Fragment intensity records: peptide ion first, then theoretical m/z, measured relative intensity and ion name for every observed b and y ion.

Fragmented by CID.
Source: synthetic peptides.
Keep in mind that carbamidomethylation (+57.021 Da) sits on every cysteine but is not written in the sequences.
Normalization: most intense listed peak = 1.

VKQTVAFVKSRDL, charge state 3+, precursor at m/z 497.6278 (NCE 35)
mz[202.119] = 0.01 y3²⁺
mz[228.171] = 0.11 b2
mz[229.142] = 0.01 b4²⁺
mz[245.635] = 0.01 y4²⁺
mz[247.129] = 0.01 y2
mz[278.676] = 0.01 b5²⁺
mz[309.682] = 0.01 y5²⁺
mz[314.195] = 0.01 b6²⁺
mz[356.229] = 0.05 b3
mz[359.216] = 0.01 y6²⁺
mz[387.729] = 0.01 b7²⁺
mz[403.230] = 0.01 y3
mz[432.751] = 0.03 y7²⁺
mz[437.263] = 0.01 b8²⁺
mz[457.277] = 0.01 b4
mz[468.269] = 0.04 y8²⁺
mz[490.262] = 0.06 y4
mz[501.311] = 0.01 b9²⁺
mz[517.803] = 0.04 y9²⁺
mz[544.827] = 0.01 b10²⁺
mz[556.345] = 0.01 b5
mz[568.327] = 0.22 y10²⁺
mz[618.357] = 0.08 y5
mz[627.382] = 0.01 b6
mz[632.356] = 1.00 y11²⁺
mz[680.391] = 0.01 b12²⁺
mz[696.404] = 0.10 y12²⁺
mz[717.425] = 0.04 y6
mz[774.451] = 0.03 b7
mz[864.494] = 0.02 y7
mz[873.519] = 0.02 b8
mz[935.531] = 0.01 y8
mz[1034.599] = 0.01 y9
mz[1135.647] = 0.01 y10
mz[1263.706] = 0.01 y11

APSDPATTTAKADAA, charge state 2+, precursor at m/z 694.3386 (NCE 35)
mz[256.129] = 0.03 b3
mz[276.119] = 0.01 y3
mz[324.172] = 0.01 y7²⁺
mz[347.156] = 0.01 y4
mz[371.156] = 0.46 b4
mz[425.219] = 0.02 y9²⁺
mz[460.738] = 0.01 y10²⁺
mz[468.209] = 0.06 b5
mz[475.251] = 0.10 y5
mz[509.264] = 0.13 y11²⁺
mz[521.264] = 0.05 b11²⁺
mz[539.246] = 0.09 b6
mz[546.288] = 0.08 y6
mz[556.783] = 0.10 b12²⁺
mz[610.294] = 0.02 y13²⁺
mz[614.296] = 0.50 b13²⁺
mz[640.294] = 0.19 b7
mz[647.336] = 0.17 y7
mz[649.815] = 0.32 b14²⁺
mz[658.820] = 0.28 y14²⁺
mz[741.341] = 0.11 b8
mz[748.384] = 0.18 y8
mz[842.389] = 0.07 b9
mz[849.431] = 0.14 y9
mz[913.426] = 0.11 b10
mz[920.468] = 0.06 y10
mz[1017.521] = 1.00 y11
mz[1041.521] = 0.07 b11
mz[1112.558] = 0.03 b12
mz[1132.548] = 0.08 y12
mz[1219.580] = 0.11 y13
mz[1227.585] = 0.02 b13

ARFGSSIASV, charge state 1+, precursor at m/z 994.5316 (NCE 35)
mz[375.214] = 0.06 b3
mz[389.239] = 0.03 y4
mz[432.235] = 0.11 b4
mz[476.271] = 0.05 y5
mz[519.267] = 0.10 b5
mz[563.304] = 0.07 y6
mz[606.299] = 0.23 b6
mz[620.325] = 0.03 y7
mz[719.383] = 0.23 b7
mz[767.393] = 0.17 y8
mz[790.421] = 0.41 b8
mz[877.453] = 1.00 b9
mz[923.495] = 0.15 y9

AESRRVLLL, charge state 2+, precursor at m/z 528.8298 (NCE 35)
mz[201.087] = 0.01 b2
mz[245.186] = 0.03 y2
mz[288.119] = 0.01 b3
mz[300.664] = 0.03 b5²⁺
mz[307.223] = 0.01 y5²⁺
mz[350.198] = 0.02 b6²⁺
mz[358.270] = 0.01 y3
mz[385.274] = 0.02 y6²⁺
mz[406.741] = 0.06 b7²⁺
mz[428.790] = 1.00 y7²⁺
mz[444.220] = 0.01 b4
mz[457.338] = 0.01 y4
mz[463.283] = 0.06 b8²⁺
mz[493.311] = 0.01 y8²⁺
mz[600.321] = 0.01 b5
mz[613.440] = 0.02 y5
mz[699.390] = 0.01 b6
mz[769.541] = 0.01 y6
mz[812.474] = 0.01 b7
mz[856.573] = 0.01 y7
mz[925.558] = 0.01 b8

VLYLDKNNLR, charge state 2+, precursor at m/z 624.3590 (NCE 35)
mz[175.119] = 0.01 y1
mz[213.160] = 0.08 b2
mz[288.203] = 0.03 y2
mz[322.696] = 0.01 y5²⁺
mz[366.718] = 0.01 b6²⁺
mz[376.223] = 0.15 b3
mz[380.209] = 0.03 y6²⁺
mz[402.246] = 0.04 y3
mz[436.751] = 0.07 y7²⁺
mz[480.761] = 0.01 b8²⁺
mz[489.307] = 0.03 b4
mz[516.289] = 0.22 y4
mz[518.283] = 1.00 y8²⁺
mz[574.825] = 0.21 y9²⁺
mz[604.334] = 0.09 b5
mz[644.384] = 0.32 y5
mz[732.429] = 0.02 b6
mz[759.411] = 0.45 y6
mz[846.472] = 0.01 b7
mz[872.495] = 0.35 y7
mz[960.515] = 0.02 b8
mz[1035.558] = 0.30 y8
mz[1073.599] = 0.04 b9
mz[1148.642] = 0.01 y9

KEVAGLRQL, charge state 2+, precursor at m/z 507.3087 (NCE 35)
mz[243.140] = 0.03 b5²⁺
mz[258.145] = 0.12 b2
mz[260.160] = 0.03 y2
mz[265.176] = 0.01 y4²⁺
mz[293.687] = 0.01 y5²⁺
mz[299.682] = 0.01 b6²⁺
mz[329.206] = 0.06 y6²⁺
mz[357.213] = 0.16 b3
mz[377.732] = 0.02 b7²⁺
mz[378.740] = 0.01 y7²⁺
mz[416.262] = 0.12 y3
mz[428.250] = 0.21 b4
mz[441.761] = 0.31 b8²⁺
mz[443.261] = 0.02 y8²⁺
mz[485.272] = 0.04 b5
mz[529.346] = 0.07 y4
mz[586.367] = 0.52 y5
mz[598.356] = 0.05 b6
mz[657.404] = 0.65 y6
mz[754.457] = 0.10 b7
mz[756.473] = 1.00 y7
mz[882.516] = 0.01 b8
mz[885.515] = 0.86 y8

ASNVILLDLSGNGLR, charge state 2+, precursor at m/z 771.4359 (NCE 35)
mz[273.119] = 0.02 b3
mz[288.203] = 0.05 y2
mz[345.224] = 0.14 y3
mz[372.188] = 0.14 b4
mz[416.220] = 0.01 y8²⁺
mz[459.267] = 0.21 y4
mz[472.762] = 0.01 y9²⁺
mz[485.272] = 0.19 b5
mz[516.289] = 1.00 y5
mz[598.356] = 0.23 b6
mz[603.321] = 0.63 y6
mz[692.401] = 0.02 y13²⁺
mz[711.440] = 0.38 b7
mz[716.405] = 0.26 y7
mz[735.917] = 0.01 y14²⁺
mz[826.467] = 0.17 b8
mz[831.432] = 0.74 y8
mz[939.551] = 0.43 b9
mz[944.516] = 0.49 y9
mz[1026.583] = 0.57 b10
mz[1057.600] = 0.49 y10
mz[1083.604] = 0.05 b11
mz[1170.684] = 0.29 y11
mz[1197.647] = 0.11 b12
mz[1254.669] = 0.06 b13
mz[1269.753] = 0.01 y12
mz[1367.753] = 0.10 b14
mz[1383.795] = 0.01 y13

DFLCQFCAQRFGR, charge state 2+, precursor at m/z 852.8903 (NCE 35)
mz[263.103] = 0.01 b2
mz[376.187] = 0.02 b3
mz[379.209] = 0.05 y3
mz[521.256] = 0.05 y8²⁺
mz[535.310] = 0.05 y4
mz[536.217] = 0.06 b4
mz[585.285] = 0.04 y9²⁺
mz[663.369] = 0.04 y5
mz[663.790] = 0.04 b10²⁺
mz[664.276] = 0.06 b5
mz[665.301] = 0.06 y10²⁺
mz[721.843] = 0.11 y11²⁺
mz[734.406] = 0.06 y6
mz[737.324] = 0.06 b11²⁺
mz[765.834] = 0.03 b12²⁺
mz[795.377] = 1.00 y12²⁺
mz[811.344] = 0.15 b6
mz[971.375] = 0.01 b7
mz[1041.505] = 0.01 y8
mz[1042.412] = 0.06 b8
mz[1169.563] = 0.03 y9
mz[1170.471] = 0.01 b9
mz[1326.572] = 0.05 b10
mz[1329.594] = 0.01 y10
mz[1473.640] = 0.01 b11
mz[1530.662] = 0.04 b12

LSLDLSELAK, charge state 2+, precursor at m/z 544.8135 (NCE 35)
mz[201.123] = 0.21 b2
mz[218.150] = 0.06 y2
mz[274.158] = 0.01 y5²⁺
mz[314.207] = 0.02 b3
mz[331.234] = 0.08 y3
mz[388.213] = 0.01 y7²⁺
mz[429.234] = 0.19 b4
mz[444.755] = 0.25 y8²⁺
mz[460.277] = 0.11 y4
mz[488.271] = 0.04 y9²⁺
mz[547.309] = 0.01 y5
mz[629.350] = 0.03 b6
mz[660.393] = 0.27 y6
mz[758.393] = 0.02 b7
mz[775.420] = 0.62 y7
mz[871.477] = 0.04 b8
mz[888.504] = 1.00 y8
mz[942.514] = 0.06 b9
mz[975.536] = 0.23 y9

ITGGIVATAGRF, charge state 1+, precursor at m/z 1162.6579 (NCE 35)
mz[329.182] = 0.01 b4
mz[379.209] = 0.03 y3
mz[442.266] = 0.04 b5
mz[450.246] = 0.06 y4
mz[541.334] = 0.05 b6
mz[551.294] = 0.07 y5
mz[612.372] = 0.07 b7
mz[622.331] = 0.08 y6
mz[713.419] = 0.04 b8
mz[721.399] = 0.07 y7
mz[784.456] = 0.08 b9
mz[834.483] = 0.03 y8
mz[841.478] = 0.04 b10
mz[891.505] = 0.10 y9
mz[948.526] = 0.21 y10
mz[997.579] = 1.00 b11
mz[1049.574] = 0.04 y11